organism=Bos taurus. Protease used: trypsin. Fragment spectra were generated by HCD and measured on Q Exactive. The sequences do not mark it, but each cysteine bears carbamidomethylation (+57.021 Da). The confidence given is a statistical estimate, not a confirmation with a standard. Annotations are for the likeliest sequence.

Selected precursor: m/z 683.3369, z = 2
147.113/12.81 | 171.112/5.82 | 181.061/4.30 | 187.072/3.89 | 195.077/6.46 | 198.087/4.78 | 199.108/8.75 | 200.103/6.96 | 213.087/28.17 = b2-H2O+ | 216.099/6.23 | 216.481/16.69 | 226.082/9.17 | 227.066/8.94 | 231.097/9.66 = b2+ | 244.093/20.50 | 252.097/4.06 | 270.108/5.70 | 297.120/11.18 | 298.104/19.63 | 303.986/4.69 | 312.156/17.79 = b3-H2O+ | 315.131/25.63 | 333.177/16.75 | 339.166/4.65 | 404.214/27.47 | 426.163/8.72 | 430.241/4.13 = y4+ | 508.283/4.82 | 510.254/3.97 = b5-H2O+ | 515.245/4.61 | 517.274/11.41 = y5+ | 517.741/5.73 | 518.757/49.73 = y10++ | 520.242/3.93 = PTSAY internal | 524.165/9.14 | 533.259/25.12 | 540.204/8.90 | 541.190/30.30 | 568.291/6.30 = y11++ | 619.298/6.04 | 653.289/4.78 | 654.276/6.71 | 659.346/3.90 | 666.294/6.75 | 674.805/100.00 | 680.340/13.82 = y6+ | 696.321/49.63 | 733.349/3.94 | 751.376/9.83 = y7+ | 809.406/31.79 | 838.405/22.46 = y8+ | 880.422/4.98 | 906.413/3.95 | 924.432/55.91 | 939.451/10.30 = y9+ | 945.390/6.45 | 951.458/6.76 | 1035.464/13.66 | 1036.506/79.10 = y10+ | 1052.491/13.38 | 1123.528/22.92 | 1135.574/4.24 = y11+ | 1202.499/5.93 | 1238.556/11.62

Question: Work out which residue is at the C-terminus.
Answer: The residue is arginine (R).

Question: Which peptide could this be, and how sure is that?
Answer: ETVPTSAYSSPAR (very high)
Likely interfering peptide: QDAQDLYEAGEK/2 at m/z 683.81, with y1+ 147.113, b2+ 244.093, b3+ 315.131, y3+ 333.177, y4+ 404.214, y5+ 533.259, y6+ 696.321, y7+ 809.406, y8+ 924.432, y9+ 1052.491, y10+ 1123.528, y11+ 1238.556